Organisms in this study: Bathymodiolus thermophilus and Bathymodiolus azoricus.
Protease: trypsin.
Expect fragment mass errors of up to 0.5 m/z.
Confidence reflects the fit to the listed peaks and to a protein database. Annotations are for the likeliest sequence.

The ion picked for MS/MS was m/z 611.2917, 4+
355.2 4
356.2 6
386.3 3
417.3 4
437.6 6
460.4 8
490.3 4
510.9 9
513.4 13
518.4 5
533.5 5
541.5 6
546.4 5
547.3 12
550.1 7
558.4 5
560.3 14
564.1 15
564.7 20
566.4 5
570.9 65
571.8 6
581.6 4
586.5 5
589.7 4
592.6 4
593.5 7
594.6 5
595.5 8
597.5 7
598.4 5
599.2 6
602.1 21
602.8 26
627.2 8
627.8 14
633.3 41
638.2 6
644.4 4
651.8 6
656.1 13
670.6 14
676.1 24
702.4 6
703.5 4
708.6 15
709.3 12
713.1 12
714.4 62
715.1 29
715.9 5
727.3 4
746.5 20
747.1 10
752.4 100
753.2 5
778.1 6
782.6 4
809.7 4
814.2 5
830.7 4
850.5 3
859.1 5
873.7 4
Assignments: y9^2+ = 513.4, y12^2+ = 656.1, y13^2+ = 713.1, y15^3+ = 547.3, y18^3+ = 633.3, y19^3+ = 676.1, y20^3+ = 714.4, y21^3+ = 752.4, b14^2+ = 709.3, y16^3+ or y10^2+ = 570.9
Interpretation: GMLDEGEASKNGIDGNNIHPAFR, probability 99%
Modified residues: none
Molecular formula: C102H160N32O36S
Error: -0.7 ppm
Cleavages seen: 8 of 22
Order not shown by the fragments: G1-M2, G6-A8, S9-K10, G12-D14, G15-R23